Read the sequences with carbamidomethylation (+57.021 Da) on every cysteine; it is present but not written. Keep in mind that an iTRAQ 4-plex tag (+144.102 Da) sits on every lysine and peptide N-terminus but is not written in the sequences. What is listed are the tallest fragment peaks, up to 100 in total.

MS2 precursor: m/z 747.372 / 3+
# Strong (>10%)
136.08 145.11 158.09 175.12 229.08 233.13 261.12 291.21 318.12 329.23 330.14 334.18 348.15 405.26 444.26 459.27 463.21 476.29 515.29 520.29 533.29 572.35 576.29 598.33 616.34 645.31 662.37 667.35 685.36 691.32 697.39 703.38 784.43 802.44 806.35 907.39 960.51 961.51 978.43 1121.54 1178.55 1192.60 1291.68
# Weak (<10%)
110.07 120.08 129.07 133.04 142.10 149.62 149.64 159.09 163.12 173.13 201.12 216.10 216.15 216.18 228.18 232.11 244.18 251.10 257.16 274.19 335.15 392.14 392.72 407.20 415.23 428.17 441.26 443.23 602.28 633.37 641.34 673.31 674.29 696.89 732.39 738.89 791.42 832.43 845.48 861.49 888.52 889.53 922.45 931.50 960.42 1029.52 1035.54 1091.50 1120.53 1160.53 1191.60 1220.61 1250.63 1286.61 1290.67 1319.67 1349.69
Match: ALDATSVPYSIATDN(+0.98)LQCR
Estimated probability: 99%
Modifications: deamidation on N15 | Chemical formula: C92[13C]3H154N25[15N]O34S | Theoretical neutral mass: 2239.0912 Da | Share of listed intensity explained: 59% | Backbone bonds with an ion: 16 of 18 | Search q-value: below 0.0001
Marked peaks: imm(C(cam)) (133.04), imm(Y) (136.08), cleaved tag (145.11), y1-NH3 (158.09), int SI-CO (173.13), y1 (175.12), int SI (201.12), b1 (216.15), y3++ (232.11), int PY-CO (233.13), int YS (251.10), int PY (261.12), y2-NH3 (318.12), b2 (329.23), int PYS-H2O (330.14), y2 (335.15), int PYS (348.15), b3 (444.26), y3 (463.21), b4 (515.29), y4 (576.29), b5-H2O (598.33), b5 (616.34), y5-NH3 (674.29), b6-H2O (685.36), y5 (691.32), b6 (703.38), b7-H2O (784.43), b7 (802.44), y6 (806.35), y7 (907.39), y8-H2O (960.42), y8 (978.43), y10-H2O (1160.53), y10 (1178.55)

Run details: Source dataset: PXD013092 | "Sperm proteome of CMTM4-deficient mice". Derived from Mus musculus. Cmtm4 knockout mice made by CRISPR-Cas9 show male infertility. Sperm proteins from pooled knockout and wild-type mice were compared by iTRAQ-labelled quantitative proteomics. Sample conditions: material: sperm; itraq mix: Cmtm4 knockout and wild type. Peptides were produced with trypsin as the protease. Data were collected on Q Exactive.